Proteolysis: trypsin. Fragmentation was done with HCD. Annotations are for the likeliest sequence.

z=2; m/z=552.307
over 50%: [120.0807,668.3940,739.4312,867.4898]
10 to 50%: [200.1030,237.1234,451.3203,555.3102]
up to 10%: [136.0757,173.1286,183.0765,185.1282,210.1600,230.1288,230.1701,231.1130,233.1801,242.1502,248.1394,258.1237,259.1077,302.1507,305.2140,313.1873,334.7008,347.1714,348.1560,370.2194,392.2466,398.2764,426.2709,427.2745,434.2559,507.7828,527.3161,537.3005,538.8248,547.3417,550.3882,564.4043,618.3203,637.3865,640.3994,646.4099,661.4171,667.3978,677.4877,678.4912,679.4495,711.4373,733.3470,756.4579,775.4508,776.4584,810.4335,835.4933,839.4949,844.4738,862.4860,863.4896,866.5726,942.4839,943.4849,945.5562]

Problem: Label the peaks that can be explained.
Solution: 237.1234 (y2), 392.2466 (b1), 555.3102 (b2), 668.3940 (b3), 739.4312 (b4), 867.4898 (b5), 347.1714 (y3-18), 348.1560 (y3-17), 537.3005 (b2-18), 527.3161 (a2), 640.3994 (a3), 711.4373 (a4), 839.4949 (a5), 185.1282 (internal LA), 200.1030 (internal AQ), 313.1873 (internal LAQ), 120.0807 (immonium F), 136.0757 (immonium Y), 305.2140 (cleaved tag)

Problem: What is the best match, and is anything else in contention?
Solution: [TMTpro]-SYLAQFA
Reliability: fairly high
Competing matches: nothing close

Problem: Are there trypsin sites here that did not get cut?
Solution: Count: 0.

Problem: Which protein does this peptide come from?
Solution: Eukaryotic translation initiation factor 4 gamma 2 (Eif4g2, Q62448), residues 640 to 646.

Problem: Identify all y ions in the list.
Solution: y2.

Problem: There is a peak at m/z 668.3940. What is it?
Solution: Identity of m/z 668.3940: b3 - the first 3 residues (SYL), charge 1+.